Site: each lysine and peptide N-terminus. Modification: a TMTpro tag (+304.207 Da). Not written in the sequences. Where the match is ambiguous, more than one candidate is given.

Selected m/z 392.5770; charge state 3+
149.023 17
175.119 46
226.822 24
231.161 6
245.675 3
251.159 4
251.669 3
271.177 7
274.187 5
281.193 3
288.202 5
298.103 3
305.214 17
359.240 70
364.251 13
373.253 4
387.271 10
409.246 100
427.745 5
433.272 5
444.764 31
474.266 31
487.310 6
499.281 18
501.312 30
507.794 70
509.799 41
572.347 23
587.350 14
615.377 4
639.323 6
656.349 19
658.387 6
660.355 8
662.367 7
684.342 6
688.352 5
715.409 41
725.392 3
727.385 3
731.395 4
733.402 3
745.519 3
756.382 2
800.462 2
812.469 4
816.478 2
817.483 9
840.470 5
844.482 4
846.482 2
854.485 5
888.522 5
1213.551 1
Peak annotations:
y1	175.119
y2	288.202
y3	359.240
y4	474.266
y5	587.350
y6	658.387
y7	715.409
b1²⁺	231.161
b5	817.483
b5²⁺	409.246
b6	888.522
b6²⁺	444.764
y2-NH3	271.177
b2-NH3²⁺	251.159
b3-NH3	572.347
b5-NH3	800.462
intact tag	305.214
Proposed sequence: RGALDALR [firm]
Modifications: only the fixed ones
Elemental formula: C44[13C]7H91N15[15N]2O14
Precursor mass error: -1.3 ppm
Explained intensity: 54%
Bond coverage: 7 of 7
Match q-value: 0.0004
Source protein: Fused isobutyryl-CoA mutase (icmF, Q6MLZ8)
Location: 349-356
Observed mass: 1174.709 Da
Stretches of unproven order: none

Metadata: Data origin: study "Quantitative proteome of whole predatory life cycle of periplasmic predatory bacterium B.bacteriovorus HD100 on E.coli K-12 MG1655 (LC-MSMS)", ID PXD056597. The biological source of the sample is Bdellovibrio bacteriovorus HD100. Conditions of this sample: strain: HD100 and K-12 MG1655; material: cell pellet; genotype: wild type; medium: Ca/HEPES buffer. The digestion used trypsin. Spectra from Orbitrap Fusion Lumos.